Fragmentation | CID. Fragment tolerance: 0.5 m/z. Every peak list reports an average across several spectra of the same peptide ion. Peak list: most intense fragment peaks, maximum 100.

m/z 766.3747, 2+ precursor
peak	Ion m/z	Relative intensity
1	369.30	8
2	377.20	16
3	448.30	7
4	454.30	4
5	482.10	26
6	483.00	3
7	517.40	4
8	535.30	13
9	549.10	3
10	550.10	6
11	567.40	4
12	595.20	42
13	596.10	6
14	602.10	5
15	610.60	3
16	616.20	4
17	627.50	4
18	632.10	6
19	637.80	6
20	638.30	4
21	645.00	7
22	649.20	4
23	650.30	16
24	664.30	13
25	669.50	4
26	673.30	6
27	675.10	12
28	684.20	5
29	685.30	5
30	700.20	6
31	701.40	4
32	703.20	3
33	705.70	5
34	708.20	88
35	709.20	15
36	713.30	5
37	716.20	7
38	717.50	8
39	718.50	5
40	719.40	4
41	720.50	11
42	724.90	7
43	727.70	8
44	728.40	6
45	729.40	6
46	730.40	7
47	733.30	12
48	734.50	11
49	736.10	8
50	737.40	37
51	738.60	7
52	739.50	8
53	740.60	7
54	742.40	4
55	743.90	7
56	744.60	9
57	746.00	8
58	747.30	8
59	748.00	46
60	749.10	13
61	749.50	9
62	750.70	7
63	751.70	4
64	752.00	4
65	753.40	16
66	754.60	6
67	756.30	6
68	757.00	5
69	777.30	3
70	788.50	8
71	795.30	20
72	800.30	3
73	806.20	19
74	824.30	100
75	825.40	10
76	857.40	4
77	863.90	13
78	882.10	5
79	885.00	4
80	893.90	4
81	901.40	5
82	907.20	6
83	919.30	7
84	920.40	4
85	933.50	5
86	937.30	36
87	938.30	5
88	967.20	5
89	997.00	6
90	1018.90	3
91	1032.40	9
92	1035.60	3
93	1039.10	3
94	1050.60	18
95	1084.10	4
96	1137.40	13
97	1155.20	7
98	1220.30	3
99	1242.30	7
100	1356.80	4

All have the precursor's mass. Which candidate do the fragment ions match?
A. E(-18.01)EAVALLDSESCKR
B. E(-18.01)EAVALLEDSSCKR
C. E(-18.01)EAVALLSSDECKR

(C)

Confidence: 0.99
Annotation: b5 = 482.10 | b5 iso1 = 483.00 | y4 = 535.30 | b6 = 595.20 | b6 iso1 = 596.10 | y5 = 650.30 | b7 = 708.20 | b7 iso1 = 709.20 | y6 = 737.40 | y6 iso1 = 738.60 | b8-H2O = 777.30 | b8 = 795.30 | y7-H2O = 806.20 | y7 = 824.30 | y7 iso1 = 825.40 | y8-H2O = 919.30 | y8 = 937.30 | y8 iso1 = 938.30 | y9-H2O = 1032.40 | y9 = 1050.60